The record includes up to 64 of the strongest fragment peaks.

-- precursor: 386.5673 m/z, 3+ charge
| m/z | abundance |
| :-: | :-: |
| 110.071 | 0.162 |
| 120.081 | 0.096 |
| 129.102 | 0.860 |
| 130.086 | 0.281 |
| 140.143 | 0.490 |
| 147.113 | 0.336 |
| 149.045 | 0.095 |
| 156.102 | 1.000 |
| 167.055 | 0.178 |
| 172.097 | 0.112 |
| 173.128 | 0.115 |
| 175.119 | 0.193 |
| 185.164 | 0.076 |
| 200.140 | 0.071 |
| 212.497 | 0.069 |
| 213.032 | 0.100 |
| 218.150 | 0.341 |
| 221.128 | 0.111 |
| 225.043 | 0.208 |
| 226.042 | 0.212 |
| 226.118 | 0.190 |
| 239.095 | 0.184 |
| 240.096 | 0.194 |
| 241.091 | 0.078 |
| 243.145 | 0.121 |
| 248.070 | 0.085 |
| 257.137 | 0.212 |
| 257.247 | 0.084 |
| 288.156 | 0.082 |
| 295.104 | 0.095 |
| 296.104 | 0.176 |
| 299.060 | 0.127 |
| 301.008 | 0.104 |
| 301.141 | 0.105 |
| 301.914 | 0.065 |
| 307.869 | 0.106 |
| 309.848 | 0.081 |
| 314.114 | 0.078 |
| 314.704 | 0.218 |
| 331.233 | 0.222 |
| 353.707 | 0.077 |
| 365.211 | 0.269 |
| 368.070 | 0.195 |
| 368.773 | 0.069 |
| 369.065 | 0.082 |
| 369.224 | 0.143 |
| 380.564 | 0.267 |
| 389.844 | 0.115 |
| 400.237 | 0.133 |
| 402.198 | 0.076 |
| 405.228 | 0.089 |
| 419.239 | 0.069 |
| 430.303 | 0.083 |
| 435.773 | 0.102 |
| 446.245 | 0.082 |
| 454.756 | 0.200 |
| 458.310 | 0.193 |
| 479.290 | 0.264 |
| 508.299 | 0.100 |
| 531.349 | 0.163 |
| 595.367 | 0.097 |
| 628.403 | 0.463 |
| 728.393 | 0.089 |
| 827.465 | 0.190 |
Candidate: K(lac)SNKPTVIAK (high)
Modifications: lactylation on K1
Formula: C51H92N14O16
Error: -1.3 ppm
Matched intensity: 40%
Measured neutral mass: 1156.680 Da
Explained peaks: 129.102 (y1-H2O), 130.086 (y1-NH3), 147.113 (y1), 173.128 (a1), 200.140 (y2-H2O), 218.150 (y2), 257.137 (b4-NH3++), 288.156 (b2), 314.704 (y6++), 331.233 (y3), 380.564 (prec-H2O+++), 402.198 (b3), 405.228 (b7-H2O++), 430.303 (y4), 435.773 (y8++), 479.290 (y9++), 531.349 (y5), 628.403 (y6), 728.393 (b6), 827.465 (b7)

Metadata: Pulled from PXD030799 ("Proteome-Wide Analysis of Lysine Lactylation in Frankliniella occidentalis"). The sample analysed here came from Frankliniella sp. BIOUG14947-G11. Recorded for this sample: material: whole insect; extract: anti-lactyllysine immunoaffinity enrichment. Protease: trypsin. Data were collected with HCD fragmentation on Q Exactive HF.